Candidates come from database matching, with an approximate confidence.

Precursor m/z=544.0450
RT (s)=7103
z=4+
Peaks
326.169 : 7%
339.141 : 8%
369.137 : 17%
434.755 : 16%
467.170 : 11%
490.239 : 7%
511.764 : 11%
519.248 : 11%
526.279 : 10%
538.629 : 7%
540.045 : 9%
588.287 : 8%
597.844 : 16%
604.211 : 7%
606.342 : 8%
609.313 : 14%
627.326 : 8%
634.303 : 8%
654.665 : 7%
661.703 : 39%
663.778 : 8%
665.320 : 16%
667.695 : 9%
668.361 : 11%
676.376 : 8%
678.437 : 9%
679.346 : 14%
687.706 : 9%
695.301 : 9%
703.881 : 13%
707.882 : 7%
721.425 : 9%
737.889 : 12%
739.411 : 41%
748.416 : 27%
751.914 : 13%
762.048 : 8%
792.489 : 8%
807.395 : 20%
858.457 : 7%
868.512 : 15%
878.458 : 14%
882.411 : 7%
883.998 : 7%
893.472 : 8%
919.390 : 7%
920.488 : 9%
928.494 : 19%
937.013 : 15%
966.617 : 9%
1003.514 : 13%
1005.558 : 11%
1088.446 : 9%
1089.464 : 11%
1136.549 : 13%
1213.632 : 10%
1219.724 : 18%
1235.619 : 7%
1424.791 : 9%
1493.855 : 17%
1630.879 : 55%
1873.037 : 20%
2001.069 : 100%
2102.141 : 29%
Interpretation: ATEGAIHAVEEVVKEVVGHAK, high
Calculated mass: 2172.1539 Da; Precursor mass error: -1.4 ppm; Share of listed intensity explained: 30%; Backbone bonds with an ion: 6 of 20; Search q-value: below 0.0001; Precursor neutral mass: 2172.151 Da; Residues the ladder does not order: E3-I6, A8-E10, E11-K14, E15-K21
Interpreted peaks: y7 739.41, y11^2 597.84, y14 1493.86, y15 1630.88, y19 2001.07, y19^3 667.70, y20 2102.14, b10^2 490.24

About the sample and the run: Source species: Homo sapiens. The sample: material: esophageal biopsy. Proteins were cut into peptides with trypsin. Data were collected on timsTOF Pro 2.